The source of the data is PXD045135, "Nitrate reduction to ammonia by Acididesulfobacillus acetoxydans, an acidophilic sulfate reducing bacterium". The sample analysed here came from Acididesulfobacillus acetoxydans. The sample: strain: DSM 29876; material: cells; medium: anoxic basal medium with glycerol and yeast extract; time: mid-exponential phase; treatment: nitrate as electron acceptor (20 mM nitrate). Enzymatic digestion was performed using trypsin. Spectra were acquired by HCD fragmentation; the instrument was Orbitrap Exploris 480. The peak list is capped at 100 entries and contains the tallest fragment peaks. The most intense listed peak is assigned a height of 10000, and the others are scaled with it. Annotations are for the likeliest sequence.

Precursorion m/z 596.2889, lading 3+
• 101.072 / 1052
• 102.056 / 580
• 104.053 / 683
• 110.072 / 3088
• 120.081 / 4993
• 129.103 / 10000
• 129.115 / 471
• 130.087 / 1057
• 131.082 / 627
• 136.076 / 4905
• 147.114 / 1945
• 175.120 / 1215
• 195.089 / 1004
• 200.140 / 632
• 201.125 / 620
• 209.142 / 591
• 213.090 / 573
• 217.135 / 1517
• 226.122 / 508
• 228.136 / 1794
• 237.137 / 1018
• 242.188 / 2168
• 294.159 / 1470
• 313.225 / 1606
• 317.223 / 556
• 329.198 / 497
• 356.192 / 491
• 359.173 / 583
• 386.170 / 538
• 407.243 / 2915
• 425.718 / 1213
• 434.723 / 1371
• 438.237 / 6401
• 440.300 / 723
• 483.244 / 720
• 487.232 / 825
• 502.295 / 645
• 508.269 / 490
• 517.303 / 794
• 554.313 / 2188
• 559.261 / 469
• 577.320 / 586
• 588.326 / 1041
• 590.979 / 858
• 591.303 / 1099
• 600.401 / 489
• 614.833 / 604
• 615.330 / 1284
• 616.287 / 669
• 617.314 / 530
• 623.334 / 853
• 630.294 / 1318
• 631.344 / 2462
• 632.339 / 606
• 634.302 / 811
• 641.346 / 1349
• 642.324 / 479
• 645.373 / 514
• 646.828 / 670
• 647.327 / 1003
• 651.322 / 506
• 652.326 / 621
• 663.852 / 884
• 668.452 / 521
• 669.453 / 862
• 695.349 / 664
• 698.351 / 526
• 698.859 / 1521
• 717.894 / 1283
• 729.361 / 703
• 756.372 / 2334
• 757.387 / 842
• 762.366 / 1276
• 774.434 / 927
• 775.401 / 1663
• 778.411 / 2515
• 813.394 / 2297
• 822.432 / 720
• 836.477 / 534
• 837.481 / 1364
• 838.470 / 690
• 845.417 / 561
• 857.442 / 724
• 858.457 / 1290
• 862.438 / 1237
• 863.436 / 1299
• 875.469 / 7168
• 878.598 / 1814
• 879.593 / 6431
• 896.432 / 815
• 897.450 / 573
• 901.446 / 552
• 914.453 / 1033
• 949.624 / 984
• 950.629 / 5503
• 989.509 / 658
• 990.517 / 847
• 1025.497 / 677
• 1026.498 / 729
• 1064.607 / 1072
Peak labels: 175.120 (y1 +R); 502.295 (y4 +DLV); 775.401 (y7 +GTD); 862.438 (y8 +S); 1025.497 (y9 +Y); 237.137 (b2 +HV); 487.232 (b4 +YS); 634.302 (b5 +F); 762.366 (b6 +Q); 757.387 (y7-H2O); 845.417 (y8-NH3); 616.287 (b5-H2O); 209.142 (a2); 101.072 (imm Q); 110.072 (imm H); 120.081 (imm F); 129.115 (imm R); 136.076 (imm Y); 863.436 (y8 M+1); 1026.498 (y9 M+1)
Candidates:
- HVYSFQYSGTDDLVR, 99%
Matched intensity: 20%; Neutral mass: 1785.845 Da; Order not fixed by the main ion series: H1-V2, Y3-S4, G9-D11, D12-V14
Apparently also in the isolation window: LKAPIILIGPR (2+), giving 242.188 (b2); 313.225 (b3); 329.198 (y3); 668.452 (y6); 949.624 (y9)